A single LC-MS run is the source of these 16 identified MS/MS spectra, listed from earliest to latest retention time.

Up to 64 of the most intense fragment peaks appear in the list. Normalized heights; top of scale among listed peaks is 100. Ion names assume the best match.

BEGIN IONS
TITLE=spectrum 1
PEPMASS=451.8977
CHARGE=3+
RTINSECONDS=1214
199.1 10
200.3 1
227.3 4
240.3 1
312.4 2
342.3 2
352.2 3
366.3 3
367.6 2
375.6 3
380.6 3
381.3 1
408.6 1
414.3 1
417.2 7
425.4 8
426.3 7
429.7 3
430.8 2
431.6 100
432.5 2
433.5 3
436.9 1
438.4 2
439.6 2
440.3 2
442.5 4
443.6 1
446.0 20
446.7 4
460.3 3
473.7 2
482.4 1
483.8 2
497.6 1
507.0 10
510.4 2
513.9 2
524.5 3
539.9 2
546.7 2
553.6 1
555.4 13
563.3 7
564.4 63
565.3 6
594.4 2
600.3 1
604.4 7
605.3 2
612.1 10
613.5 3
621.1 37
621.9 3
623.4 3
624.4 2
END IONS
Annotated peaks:
m/z 460.3: y4
m/z 623.4: y5
m/z 438.4: y7 2+
m/z 507.0: y8 2+
m/z 564.4: y9 2+
m/z 621.1: y10 2+
m/z 227.3: b2
m/z 594.4: b5
m/z 366.3: b6 2+
m/z 539.9: b9 2+
m/z 604.4: b10 2+
m/z 555.4: y9-H2O 2+
m/z 199.1: a2
m/z 612.1: y10-H2O 2+ or y10-NH3 2+
m/z 446.0: parent-H2O 3+
Putative peptide: ILDHDHYALEK 99%
PTMs: none

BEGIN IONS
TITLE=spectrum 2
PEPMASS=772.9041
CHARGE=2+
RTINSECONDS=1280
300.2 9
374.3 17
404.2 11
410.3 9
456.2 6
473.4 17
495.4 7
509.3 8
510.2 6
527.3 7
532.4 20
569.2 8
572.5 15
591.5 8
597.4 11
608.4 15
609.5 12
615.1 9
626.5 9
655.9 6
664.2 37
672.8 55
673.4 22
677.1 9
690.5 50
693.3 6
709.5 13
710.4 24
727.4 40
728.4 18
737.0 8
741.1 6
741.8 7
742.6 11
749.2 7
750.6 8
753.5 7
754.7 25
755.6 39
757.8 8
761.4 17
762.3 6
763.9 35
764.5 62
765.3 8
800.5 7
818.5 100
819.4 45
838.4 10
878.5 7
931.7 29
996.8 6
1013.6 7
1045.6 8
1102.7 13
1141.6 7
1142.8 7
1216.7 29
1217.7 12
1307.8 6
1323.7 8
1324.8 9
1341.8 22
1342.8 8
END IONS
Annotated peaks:
m/z 404.2: y4
m/z 532.4: y6
m/z 690.5: y8
m/z 761.4: y9
m/z 818.5: y10
m/z 931.7: y11
m/z 1045.6: y12
m/z 1102.7: y13
m/z 1216.7: y14
m/z 672.8: y15 2+
m/z 727.4: b7
m/z 1013.6: b11
m/z 1141.6: b13
m/z 1341.8: b15
m/z 800.5: y10-H2O
m/z 597.4: b6-NH3
m/z 709.5: b7-H2O
m/z 710.4: b7-NH3
m/z 1323.7: b15-H2O
m/z 1324.8: b15-NH3
m/z 763.9: parent-H2O 2+
m/z 728.4: b7 isotope
m/z 762.3: y9 isotope
m/z 819.4: y10 isotope
m/z 1142.8: b13 isotope
m/z 1217.7: y14 isotope
m/z 1342.8: b15 isotope
Putative peptide: SIQNGNIGAGTGATVGK 99%
PTMs: none

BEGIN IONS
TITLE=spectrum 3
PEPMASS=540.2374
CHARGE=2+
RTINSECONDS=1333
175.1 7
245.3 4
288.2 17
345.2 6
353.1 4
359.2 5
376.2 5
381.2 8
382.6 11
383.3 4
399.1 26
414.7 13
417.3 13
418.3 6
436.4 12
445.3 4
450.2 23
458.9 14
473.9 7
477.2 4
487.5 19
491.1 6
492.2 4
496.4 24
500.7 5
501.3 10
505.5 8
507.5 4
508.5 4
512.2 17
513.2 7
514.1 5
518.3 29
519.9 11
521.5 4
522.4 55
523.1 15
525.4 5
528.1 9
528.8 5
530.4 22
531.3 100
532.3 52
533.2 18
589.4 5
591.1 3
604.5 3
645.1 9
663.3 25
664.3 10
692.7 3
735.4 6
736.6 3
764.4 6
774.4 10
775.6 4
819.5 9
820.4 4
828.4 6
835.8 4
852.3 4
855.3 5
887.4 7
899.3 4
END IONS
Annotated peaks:
m/z 175.1: y1
m/z 288.2: y2
m/z 417.3: y3
m/z 532.3: y4
m/z 764.4: y6
m/z 382.6: y6 2+
m/z 399.1: b4-H2O
m/z 645.1: b6-H2O
m/z 887.4: b8-H2O
m/z 663.3: b6 or y5
m/z 531.3: parent-H2O 2+
m/z 533.2: y4 isotope
Putative peptide: EDATMDELR 99%
PTMs: none

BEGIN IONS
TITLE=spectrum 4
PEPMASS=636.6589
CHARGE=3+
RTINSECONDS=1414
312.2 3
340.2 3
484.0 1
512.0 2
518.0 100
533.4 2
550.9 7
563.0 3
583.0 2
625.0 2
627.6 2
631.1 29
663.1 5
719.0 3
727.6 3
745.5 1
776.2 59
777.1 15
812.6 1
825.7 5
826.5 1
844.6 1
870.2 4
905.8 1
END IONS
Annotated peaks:
m/z 563.0: y9 2+
m/z 627.6: y10 2+
m/z 663.1: y11 2+
m/z 727.6: y12 2+
m/z 776.2: y13 2+
m/z 518.0: y13 3+
m/z 825.7: y14 2+
m/z 550.9: y14 3+
m/z 340.2: b3-H2O
Putative peptide: EEVPEAEVEHEKEILK 90%
PTMs: none
Protein: Elongation factor Ts (tsf, A0AAC9QXP3)

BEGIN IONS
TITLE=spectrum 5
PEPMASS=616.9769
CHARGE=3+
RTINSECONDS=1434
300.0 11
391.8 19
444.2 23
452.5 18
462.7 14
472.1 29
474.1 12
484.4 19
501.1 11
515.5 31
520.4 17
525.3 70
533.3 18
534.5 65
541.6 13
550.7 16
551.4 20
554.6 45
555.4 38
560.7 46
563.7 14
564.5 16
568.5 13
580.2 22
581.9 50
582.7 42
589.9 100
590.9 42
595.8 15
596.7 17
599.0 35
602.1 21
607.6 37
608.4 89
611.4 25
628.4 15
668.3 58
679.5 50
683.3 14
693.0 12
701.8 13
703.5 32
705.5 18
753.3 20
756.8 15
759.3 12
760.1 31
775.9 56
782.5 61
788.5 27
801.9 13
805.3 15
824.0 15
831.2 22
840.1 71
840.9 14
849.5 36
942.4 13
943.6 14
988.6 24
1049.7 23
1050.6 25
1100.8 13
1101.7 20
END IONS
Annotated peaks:
m/z 444.2: y4
m/z 515.5: y5
m/z 628.4: y6
m/z 782.5: y8
m/z 391.8: y8 2+
m/z 942.4: y9
m/z 472.1: y9 2+
m/z 701.8: y13 2+
m/z 775.9: y14 2+
m/z 840.1: y15 2+
m/z 560.7: y15 3+
m/z 300.0: b3
m/z 534.5: b9 2+
m/z 668.3: b12 2+
m/z 703.5: b13 2+
m/z 760.1: b14 2+
m/z 788.5: b15 2+
Putative peptide: AVEFHGHEC[+57.0215]PGLAIGVR 99%
PTMs: carbamidomethylation on C9

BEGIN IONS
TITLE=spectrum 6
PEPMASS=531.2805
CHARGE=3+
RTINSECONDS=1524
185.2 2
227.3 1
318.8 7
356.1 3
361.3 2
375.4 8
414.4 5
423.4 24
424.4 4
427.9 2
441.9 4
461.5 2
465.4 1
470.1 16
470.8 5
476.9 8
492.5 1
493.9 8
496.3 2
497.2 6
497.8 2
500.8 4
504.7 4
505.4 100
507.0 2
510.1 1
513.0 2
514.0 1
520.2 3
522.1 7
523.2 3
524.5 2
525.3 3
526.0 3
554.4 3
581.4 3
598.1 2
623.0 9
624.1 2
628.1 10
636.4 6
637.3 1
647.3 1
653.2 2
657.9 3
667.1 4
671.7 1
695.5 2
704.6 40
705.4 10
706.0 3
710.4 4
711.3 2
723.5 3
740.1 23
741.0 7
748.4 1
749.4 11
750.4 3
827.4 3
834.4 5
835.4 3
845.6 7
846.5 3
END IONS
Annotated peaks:
m/z 423.4: y3
m/z 581.4: y5
m/z 710.4: y6
m/z 554.4: y9 2+
m/z 623.0: y10 2+
m/z 704.6: y11 2+
m/z 470.1: y11 3+
m/z 740.1: y12 2+
m/z 185.2: b2
m/z 441.9: b7 2+
m/z 667.1: b11 2+
m/z 723.5: b12 2+
m/z 476.9: b12-H2O 3+
m/z 711.3: y6 isotope
Putative peptide: IAYHLFHEGTYLK 99%
PTMs: none

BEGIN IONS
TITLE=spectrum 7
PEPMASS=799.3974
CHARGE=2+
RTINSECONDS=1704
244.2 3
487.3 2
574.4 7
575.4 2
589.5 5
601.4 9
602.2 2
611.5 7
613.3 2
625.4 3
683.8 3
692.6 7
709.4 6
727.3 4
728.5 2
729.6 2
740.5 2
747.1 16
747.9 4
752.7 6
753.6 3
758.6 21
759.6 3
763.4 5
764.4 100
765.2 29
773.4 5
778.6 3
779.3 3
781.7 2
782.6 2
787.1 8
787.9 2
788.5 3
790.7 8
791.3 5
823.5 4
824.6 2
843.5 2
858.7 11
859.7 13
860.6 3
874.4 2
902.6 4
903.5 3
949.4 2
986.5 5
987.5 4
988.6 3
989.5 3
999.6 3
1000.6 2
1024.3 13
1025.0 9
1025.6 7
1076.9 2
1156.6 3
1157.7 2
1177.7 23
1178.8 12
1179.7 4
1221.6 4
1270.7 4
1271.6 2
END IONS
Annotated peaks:
m/z 613.3: y5
m/z 727.3: y6
m/z 986.5: y8
m/z 1156.6: y10
m/z 1270.7: y11
m/z 740.5: b7
m/z 709.4: y6-H2O
m/z 728.5: y6 isotope
m/z 987.5: y8 isotope
m/z 1157.7: y10 isotope
m/z 1271.6: y11 isotope
Putative peptide: TLINGLQMNTDYSK 90%
PTMs: none
Protein: Ribosomal RNA small subunit methyltransferase A (rsmA, A0AAC9W2G6)

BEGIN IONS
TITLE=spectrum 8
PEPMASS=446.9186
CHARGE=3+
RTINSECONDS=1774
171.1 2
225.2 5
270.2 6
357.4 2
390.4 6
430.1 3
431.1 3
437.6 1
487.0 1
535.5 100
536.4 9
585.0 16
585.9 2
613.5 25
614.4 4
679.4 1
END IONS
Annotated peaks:
m/z 535.5: y9 2+
m/z 585.0: y10 2+
m/z 390.4: y10 3+
m/z 613.5: y11 2+
m/z 171.1: b2
m/z 270.2: b3
Putative peptide: LGVPGFHLEIEK 90%
PTMs: none
Protein: Pyridinium-3,5-bisthiocarboxylic acid mononucleotide nickel insertion protein (larC, A0ABT5USZ5)

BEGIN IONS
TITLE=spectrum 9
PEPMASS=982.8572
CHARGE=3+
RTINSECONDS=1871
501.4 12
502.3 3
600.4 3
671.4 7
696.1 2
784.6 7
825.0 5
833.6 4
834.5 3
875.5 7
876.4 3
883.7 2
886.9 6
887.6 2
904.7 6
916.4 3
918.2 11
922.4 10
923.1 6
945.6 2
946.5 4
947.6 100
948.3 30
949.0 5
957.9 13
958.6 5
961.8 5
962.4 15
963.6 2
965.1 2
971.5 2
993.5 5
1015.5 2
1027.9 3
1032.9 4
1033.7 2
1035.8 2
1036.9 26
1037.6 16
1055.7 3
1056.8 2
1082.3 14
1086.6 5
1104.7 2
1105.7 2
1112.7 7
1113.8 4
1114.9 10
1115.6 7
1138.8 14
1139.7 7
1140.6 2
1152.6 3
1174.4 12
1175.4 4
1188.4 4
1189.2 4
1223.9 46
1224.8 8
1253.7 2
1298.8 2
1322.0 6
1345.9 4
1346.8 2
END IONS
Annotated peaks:
m/z 501.4: y5
m/z 600.4: y6
m/z 671.4: y7
m/z 784.6: y8
m/z 883.7: y9
m/z 1055.7: y11
m/z 1112.7: y12
m/z 1298.8: y13
m/z 825.0: b14 2+
m/z 918.2: b15 2+
m/z 946.5: b16 2+
m/z 1082.3: b19 2+
m/z 1138.8: b20 2+
m/z 1174.4: b21 2+
m/z 1223.9: b22 2+
m/z 1037.6: y11-H2O
m/z 947.6: b8-H2O
m/z 502.3: y5 isotope
m/z 1056.8: y11 isotope
m/z 1113.8: y12 isotope
Putative peptide: VKQELTEHNLVVEEWGGDVIAVPVSAK 90%
PTMs: none
Protein: Translation initiation factor IF-2 (infB, A0ABT5UM31)

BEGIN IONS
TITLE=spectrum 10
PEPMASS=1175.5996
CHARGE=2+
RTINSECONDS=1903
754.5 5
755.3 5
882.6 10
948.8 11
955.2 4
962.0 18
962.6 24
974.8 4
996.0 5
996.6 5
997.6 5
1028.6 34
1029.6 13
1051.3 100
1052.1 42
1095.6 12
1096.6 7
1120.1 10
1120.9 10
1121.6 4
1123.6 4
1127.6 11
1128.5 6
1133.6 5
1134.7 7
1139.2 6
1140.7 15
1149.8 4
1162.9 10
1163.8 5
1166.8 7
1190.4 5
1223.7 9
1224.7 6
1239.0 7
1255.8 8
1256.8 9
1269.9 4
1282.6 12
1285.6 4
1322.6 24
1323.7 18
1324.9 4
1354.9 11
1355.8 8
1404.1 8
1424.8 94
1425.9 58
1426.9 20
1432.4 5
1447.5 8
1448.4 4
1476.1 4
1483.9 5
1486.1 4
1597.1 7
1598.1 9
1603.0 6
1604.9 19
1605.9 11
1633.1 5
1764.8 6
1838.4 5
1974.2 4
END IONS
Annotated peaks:
m/z 1028.6: y9
m/z 1127.6: y10
m/z 1255.8: y11
m/z 1354.9: y12
m/z 1483.9: y13
m/z 1597.1: y14
m/z 754.5: b6
m/z 996.6: b8
m/z 1095.6: b9
m/z 1223.7: b10
m/z 1322.6: b11
m/z 1974.2: b17
m/z 1166.8: parent-H2O 2+
m/z 1029.6: y9 isotope
m/z 1096.6: b9 isotope
m/z 1128.5: y10 isotope
m/z 1224.7: b10 isotope
m/z 1323.7: b11 isotope
m/z 1355.8: y12 isotope
m/z 1598.1: y14 isotope
Putative peptide: HMEDQILEVQVPVQEVVETK 90%
PTMs: none
Protein: Transcription termination/antitermination protein NusG (nusG, A0AAC9QTX5)

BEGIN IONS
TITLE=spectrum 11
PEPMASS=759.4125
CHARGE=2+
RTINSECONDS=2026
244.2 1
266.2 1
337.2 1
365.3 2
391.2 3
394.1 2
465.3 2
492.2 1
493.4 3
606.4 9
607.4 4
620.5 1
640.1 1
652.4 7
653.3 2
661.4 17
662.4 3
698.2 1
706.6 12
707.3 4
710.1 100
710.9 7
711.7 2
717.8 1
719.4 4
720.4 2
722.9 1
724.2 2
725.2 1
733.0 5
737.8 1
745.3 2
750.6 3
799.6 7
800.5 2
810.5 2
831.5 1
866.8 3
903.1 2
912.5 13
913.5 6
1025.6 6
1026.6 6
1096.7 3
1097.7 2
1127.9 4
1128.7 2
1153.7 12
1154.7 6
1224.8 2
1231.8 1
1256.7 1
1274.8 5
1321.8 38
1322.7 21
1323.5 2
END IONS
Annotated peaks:
m/z 391.2: y3
m/z 652.4: y5
m/z 799.6: y6
m/z 912.5: y7
m/z 1025.6: y8
m/z 1096.7: y9
m/z 1153.7: y10
m/z 1224.8: y11
m/z 1321.8: y12
m/z 661.4: y12 2+
m/z 710.1: y13 2+
m/z 493.4: b6
m/z 606.4: b7
m/z 719.4: b8
m/z 1026.6: b10
m/z 1274.8: b12
m/z 1256.7: b12-H2O
m/z 750.6: parent-H2O 2+
m/z 607.4: b7 isotope
m/z 653.3: y5 isotope
m/z 720.4: b8 isotope
m/z 800.5: y6 isotope
m/z 913.5: y7 isotope
m/z 1097.7: y9 isotope
m/z 1154.7: y10 isotope
m/z 1322.7: y12 isotope
Putative peptide: VPPAGAIIFC[+57.0215]TFPK 99%
PTMs: carbamidomethylation on C10

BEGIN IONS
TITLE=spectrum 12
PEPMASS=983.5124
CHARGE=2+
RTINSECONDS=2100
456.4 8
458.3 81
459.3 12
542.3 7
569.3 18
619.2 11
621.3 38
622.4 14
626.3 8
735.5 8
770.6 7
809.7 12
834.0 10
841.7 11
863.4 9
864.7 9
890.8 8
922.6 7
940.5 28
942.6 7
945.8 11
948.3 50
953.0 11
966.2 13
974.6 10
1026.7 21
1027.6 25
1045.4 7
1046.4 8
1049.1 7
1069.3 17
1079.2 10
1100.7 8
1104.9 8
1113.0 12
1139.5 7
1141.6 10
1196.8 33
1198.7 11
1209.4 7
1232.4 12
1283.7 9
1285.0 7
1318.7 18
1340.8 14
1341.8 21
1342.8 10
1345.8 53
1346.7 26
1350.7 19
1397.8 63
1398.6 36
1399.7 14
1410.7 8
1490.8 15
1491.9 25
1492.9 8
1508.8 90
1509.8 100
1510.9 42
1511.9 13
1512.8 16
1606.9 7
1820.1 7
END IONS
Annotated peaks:
m/z 458.3: y4
m/z 621.3: y5
m/z 863.4: y7
m/z 1026.7: y8
m/z 1196.8: y10
m/z 1283.7: y11
m/z 1340.8: y12
m/z 1397.8: y13
m/z 1510.9: y14
m/z 834.0: y16 2+
m/z 890.8: y17 2+
m/z 948.3: y18 2+
m/z 456.4: b5
m/z 569.3: b6
m/z 626.3: b7
m/z 770.6: b9
m/z 940.5: b11
m/z 1345.8: b14
m/z 1508.8: b15
m/z 1820.1: b18
m/z 922.6: b11-H2O
m/z 1490.8: b15-H2O
m/z 974.6: parent-H2O 2+
m/z 459.3: y4 isotope
m/z 622.4: y5 isotope
m/z 1346.7: b14 isotope
m/z 1398.6: y13 isotope
m/z 1509.8: b15 isotope
m/z 1511.9: y14 isotope
Putative peptide: ADIGVIGGSGLYELYPDVK 99%
PTMs: none
Protein: S-methyl-5'-thioadenosine phosphorylase (mtnP, A0ABT5UPR3)

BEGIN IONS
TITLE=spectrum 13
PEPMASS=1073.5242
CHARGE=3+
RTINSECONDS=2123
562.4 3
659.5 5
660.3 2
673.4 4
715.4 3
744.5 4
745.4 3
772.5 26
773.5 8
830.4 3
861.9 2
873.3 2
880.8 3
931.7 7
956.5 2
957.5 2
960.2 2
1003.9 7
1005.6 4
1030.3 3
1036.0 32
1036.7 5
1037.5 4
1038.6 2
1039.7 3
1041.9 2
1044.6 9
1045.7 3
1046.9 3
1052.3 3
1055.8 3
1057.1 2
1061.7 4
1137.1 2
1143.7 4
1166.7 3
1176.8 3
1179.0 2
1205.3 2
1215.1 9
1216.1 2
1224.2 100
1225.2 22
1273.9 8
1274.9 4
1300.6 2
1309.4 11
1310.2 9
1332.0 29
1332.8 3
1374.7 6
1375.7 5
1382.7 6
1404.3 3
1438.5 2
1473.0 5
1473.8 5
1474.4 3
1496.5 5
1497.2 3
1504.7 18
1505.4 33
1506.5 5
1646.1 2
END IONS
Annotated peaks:
m/z 715.4: y6
m/z 830.4: y7
m/z 1044.6: y9
m/z 1143.7: y10
m/z 1374.7: y12
m/z 1473.8: y13
m/z 960.2: y18 2+
m/z 1224.2: y24 2+
m/z 1309.4: y26 2+
m/z 1382.7: y27 2+
m/z 1504.7: y29 2+
m/z 1036.0: y30 3+
m/z 673.4: b6
m/z 772.5: b7
m/z 1215.1: y24-H2O 2+
m/z 773.5: b7 isotope
m/z 1045.7: y9 isotope
m/z 1375.7: y12 isotope
Putative peptide: LPPFFAVPTTAGTGSEATVC[+57.0215]AVITDTSNHEK 99%
PTMs: carbamidomethylation on C20

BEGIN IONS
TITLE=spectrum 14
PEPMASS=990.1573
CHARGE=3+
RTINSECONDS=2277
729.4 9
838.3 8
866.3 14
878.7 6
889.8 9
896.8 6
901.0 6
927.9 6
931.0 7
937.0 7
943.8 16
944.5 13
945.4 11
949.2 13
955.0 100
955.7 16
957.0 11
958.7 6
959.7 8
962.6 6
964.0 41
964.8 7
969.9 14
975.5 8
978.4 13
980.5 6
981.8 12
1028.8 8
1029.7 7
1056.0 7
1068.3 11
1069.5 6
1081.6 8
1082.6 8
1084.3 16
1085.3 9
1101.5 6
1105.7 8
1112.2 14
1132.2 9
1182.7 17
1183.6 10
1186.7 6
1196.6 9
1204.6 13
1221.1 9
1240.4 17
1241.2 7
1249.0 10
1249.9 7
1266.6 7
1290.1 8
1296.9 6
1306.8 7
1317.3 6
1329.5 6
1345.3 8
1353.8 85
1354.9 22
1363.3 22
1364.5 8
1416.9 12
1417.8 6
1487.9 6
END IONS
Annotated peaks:
m/z 866.3: y7
m/z 980.5: y8
m/z 1081.6: y9
m/z 1182.7: y10
m/z 1068.3: y20 2+
m/z 1105.7: b11
m/z 1416.9: b14
m/z 1487.9: b15
m/z 944.5: b19 2+
m/z 1132.2: b22 2+
m/z 1249.0: b24 2+
m/z 1306.8: b25 2+
m/z 1363.3: b26 2+
m/z 729.4: b7-H2O
m/z 1186.7: b12-H2O
m/z 1240.4: b24-H2O 2+
m/z 1204.6: b12 or y23 2+
m/z 1183.6: y10 isotope
m/z 1417.8: b14 isotope
Putative peptide: VAC[+57.0215]ETSVSTGLVLVAGEITTNC[+57.0215]YADIPK 90%
PTMs: carbamidomethylation on C3 and carbamidomethylation on C22
Protein: S-adenosylmethionine synthase (metK, A0AAC9QVN8)

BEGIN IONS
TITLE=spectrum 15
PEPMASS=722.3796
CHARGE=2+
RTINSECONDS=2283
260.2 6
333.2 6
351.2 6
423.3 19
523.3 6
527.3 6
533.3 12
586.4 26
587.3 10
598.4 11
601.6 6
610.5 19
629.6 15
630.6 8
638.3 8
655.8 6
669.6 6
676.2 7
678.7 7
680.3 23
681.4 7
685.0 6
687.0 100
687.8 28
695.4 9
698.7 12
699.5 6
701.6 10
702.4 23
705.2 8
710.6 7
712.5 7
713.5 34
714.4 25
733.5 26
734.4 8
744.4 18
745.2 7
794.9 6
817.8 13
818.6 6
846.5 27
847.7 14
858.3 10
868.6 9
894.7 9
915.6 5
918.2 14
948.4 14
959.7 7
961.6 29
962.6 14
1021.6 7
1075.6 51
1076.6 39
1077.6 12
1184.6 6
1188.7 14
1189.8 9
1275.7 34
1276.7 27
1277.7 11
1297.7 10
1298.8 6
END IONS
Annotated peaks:
m/z 260.2: y2
m/z 423.3: y3
m/z 586.4: y4
m/z 733.5: y5
m/z 846.5: y6
m/z 961.6: y7
m/z 1075.6: y8
m/z 1188.7: y9
m/z 1275.7: y10
m/z 638.3: y10 2+
m/z 687.0: y11 2+
m/z 598.4: b6
m/z 1021.6: b9
m/z 1184.6: b10
m/z 1297.7: b11
m/z 351.2: b4-H2O
m/z 713.5: parent-H2O 2+
m/z 587.3: y4 isotope
m/z 734.4: y5 isotope
m/z 847.7: y6 isotope
m/z 962.6: y7 isotope
m/z 1076.6: y8 isotope
m/z 1189.8: y9 isotope
m/z 1276.7: y10 isotope
m/z 1298.8: b11 isotope
Putative peptide: APSLNDLFYYLK 99%
PTMs: none

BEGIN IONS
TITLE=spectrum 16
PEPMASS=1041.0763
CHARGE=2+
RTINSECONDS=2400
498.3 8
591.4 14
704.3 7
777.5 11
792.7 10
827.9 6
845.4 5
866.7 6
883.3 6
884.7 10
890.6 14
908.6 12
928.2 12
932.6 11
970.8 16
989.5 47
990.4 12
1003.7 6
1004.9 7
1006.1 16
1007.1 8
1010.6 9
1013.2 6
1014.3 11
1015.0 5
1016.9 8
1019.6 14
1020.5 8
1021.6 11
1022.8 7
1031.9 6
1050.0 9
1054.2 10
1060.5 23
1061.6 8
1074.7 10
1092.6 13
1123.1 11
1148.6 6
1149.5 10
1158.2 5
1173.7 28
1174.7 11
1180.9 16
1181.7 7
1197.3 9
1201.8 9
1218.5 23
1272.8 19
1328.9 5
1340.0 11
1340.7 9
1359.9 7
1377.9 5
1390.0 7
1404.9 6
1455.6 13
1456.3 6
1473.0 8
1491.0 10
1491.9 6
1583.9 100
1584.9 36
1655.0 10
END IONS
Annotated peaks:
m/z 591.4: y5
m/z 704.3: y6
m/z 932.6: y8
m/z 989.5: y9
m/z 1060.5: y10
m/z 1173.7: y11
m/z 1272.8: y12
m/z 1583.9: y15
m/z 792.7: y15 2+
m/z 1655.0: y16
m/z 827.9: y16 2+
m/z 884.7: y17 2+
m/z 928.2: y18 2+
m/z 498.3: b5
m/z 908.6: b9
m/z 1021.6: b10
m/z 1092.6: b11
m/z 1377.9: b14
m/z 1491.0: b15
m/z 890.6: b9-H2O
m/z 1003.7: b10-H2O
m/z 1074.7: b11-H2O
m/z 1359.9: b14-H2O
m/z 1473.0: b15-H2O
m/z 990.4: y9 isotope
m/z 1061.6: y10 isotope
m/z 1174.7: y11 isotope
m/z 1491.9: b15 isotope
m/z 1584.9: y15 isotope
Putative peptide: IISLAPDVVLAGDLISDDVR 99%
PTMs: none

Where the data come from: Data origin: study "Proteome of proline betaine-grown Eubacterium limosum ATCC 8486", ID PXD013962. The sample was obtained from Eubacterium limosum. The proteins had been digested by trypsin. The measurements were made on Orbitrap Fusion. Fragment masses are of low resolution, good to about 0.5 m/z.